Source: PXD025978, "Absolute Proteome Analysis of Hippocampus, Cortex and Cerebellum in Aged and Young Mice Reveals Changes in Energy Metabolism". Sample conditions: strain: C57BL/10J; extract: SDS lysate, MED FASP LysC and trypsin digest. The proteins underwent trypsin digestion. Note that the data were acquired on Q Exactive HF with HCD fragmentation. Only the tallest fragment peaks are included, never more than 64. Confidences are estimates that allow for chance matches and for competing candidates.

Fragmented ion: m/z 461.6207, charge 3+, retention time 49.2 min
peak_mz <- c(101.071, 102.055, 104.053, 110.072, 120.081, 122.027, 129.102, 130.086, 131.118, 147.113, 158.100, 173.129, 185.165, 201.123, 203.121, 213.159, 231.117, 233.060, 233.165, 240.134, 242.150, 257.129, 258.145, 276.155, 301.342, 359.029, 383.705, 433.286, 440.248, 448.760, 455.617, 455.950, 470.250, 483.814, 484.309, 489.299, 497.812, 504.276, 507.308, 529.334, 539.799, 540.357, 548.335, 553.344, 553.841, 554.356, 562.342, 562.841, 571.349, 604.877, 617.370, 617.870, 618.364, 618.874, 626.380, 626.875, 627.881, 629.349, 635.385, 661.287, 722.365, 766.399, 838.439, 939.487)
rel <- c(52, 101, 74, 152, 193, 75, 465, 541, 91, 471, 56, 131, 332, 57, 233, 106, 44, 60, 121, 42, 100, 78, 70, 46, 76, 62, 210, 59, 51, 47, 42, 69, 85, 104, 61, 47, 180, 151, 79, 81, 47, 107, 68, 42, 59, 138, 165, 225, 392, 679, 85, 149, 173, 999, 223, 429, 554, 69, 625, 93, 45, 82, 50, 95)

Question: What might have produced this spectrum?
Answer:
1. IQVRLVRELEK, probability 99%

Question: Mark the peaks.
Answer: immonium Q (101.071), immonium E (102.055), y1-H2O (129.102), y1-NH3 (130.086), y1 (147.113), int. LV-CO (185.165), int. LV (213.159), b2 (242.150), y2-H2O (258.145), y2 (276.155), b7^2 (433.286), prec-H2O^3 (455.617), prec-NH3^3 (455.950), b8-NH3^2 (489.299), b8^2 (497.812), b9^2 (554.356), y9-NH3^2 (562.841), b10^2 (618.874), y10-H2O^2 (626.380), y10-NH3^2 (626.875), y10^2 (635.385)

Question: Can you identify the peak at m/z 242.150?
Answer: m/z 242.150 represents b2, namely the first 2 residues (IQ), charge 1+.

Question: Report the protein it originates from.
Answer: Small ribosomal subunit protein eS7 (Rps7, P62082), residues 75 to 85.

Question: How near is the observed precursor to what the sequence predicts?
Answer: We calculate m/z 461.6208, so the error is -0.2 ppm.